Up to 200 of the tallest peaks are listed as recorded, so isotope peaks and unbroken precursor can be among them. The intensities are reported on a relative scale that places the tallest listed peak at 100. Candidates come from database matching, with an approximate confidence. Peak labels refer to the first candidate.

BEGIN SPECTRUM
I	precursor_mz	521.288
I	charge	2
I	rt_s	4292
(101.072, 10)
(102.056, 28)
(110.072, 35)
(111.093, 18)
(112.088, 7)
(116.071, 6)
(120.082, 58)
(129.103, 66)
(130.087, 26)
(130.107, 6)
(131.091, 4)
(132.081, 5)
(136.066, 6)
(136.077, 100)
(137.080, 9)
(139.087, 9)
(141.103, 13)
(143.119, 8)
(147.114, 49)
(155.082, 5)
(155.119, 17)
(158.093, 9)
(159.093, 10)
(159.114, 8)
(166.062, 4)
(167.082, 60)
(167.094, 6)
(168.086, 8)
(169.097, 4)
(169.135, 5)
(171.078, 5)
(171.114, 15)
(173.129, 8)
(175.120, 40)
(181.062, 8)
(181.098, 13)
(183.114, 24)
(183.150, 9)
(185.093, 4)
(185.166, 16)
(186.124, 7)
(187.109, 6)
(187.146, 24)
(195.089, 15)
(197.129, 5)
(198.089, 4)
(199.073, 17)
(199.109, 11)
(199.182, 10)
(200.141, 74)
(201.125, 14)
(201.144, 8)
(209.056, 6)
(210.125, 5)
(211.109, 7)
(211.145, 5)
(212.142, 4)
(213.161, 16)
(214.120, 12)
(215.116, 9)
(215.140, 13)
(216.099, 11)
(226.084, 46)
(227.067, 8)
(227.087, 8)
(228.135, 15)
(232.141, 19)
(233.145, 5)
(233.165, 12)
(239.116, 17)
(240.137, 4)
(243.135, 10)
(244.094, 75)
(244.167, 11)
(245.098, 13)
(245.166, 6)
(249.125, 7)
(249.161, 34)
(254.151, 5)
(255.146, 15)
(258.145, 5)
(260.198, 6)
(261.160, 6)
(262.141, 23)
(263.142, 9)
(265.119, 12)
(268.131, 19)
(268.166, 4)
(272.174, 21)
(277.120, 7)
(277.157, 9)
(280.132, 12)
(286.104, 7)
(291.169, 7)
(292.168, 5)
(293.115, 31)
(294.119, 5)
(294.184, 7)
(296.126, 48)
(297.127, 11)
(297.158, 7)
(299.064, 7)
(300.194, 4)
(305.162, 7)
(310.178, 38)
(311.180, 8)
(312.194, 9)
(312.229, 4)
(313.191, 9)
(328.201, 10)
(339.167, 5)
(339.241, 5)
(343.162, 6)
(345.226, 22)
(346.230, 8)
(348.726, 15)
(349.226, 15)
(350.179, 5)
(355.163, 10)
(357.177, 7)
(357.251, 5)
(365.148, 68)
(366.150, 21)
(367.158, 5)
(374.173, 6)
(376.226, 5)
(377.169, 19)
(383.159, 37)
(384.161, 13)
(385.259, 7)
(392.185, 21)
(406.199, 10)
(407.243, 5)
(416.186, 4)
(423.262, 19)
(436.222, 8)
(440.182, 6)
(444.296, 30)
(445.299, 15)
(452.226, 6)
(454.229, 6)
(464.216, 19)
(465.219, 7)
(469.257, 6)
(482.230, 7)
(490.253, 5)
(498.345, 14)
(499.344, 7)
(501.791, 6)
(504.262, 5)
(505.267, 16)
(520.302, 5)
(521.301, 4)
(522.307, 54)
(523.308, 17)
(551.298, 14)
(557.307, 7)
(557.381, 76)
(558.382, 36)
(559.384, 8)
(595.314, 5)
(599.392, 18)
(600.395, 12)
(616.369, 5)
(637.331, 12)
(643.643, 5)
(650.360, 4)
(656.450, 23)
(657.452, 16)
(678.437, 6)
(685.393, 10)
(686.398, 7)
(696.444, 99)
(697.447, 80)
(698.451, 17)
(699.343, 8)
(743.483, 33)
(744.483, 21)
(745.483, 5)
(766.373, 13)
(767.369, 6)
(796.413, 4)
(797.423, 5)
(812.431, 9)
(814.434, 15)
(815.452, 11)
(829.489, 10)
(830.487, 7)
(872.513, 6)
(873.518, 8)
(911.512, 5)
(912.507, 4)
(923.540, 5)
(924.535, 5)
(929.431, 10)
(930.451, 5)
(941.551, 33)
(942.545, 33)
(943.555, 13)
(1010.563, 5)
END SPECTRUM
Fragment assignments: y1 = 147.114; y2 = 310.178; y3 = 423.262; y5 = 685.393; y6 = 814.434; b2 = 228.135; b3 = 357.177; y1-H2O = 129.103; y1-NH3 = 130.087; y2-H2O = 292.168; y6-NH3 = 797.423; b2-H2O = 210.125; b2-NH3 = 211.109; b3-H2O = 339.167; a2 = 200.141; Imm-E = 102.056; Imm-Y = 136.077; y1-H2O isotope = 130.107; y1-NH3 isotope = 131.091; Imm-Y isotope = 137.080; a2 isotope = 201.144; y2 isotope = 311.180; y5 isotope = 686.398
Possible identities:
- NLEYVIYK [secure, 98%]
Modified residues: none | Molecular formula: C50H76N10O14 | Calculated mass: 1040.5542 Da | Bonds covered: 5 of 7 | Source protein: Oxysterol-binding protein-like protein OBPalpha (OBPALPHA, Q9UW21) | Location: 380-387 | Organism: Candida albicans | Observed mass: 1040.561 Da
Probable co-eluting peptide: THVNVVVIGHVDSGK (3+), giving b2 = 239.116; y3 = 291.169; b4 = 452.226; y5 = 505.267; b5 = 551.298; b6 = 650.360; y7 = 699.343; y8 = 812.431; y10 = 1010.563

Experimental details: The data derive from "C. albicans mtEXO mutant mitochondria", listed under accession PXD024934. The sample comes from Candida albicans. Cleaved with trypsin. The mass spectrometer used was LTQ Orbitrap Elite, with HCD as the fragmentation method.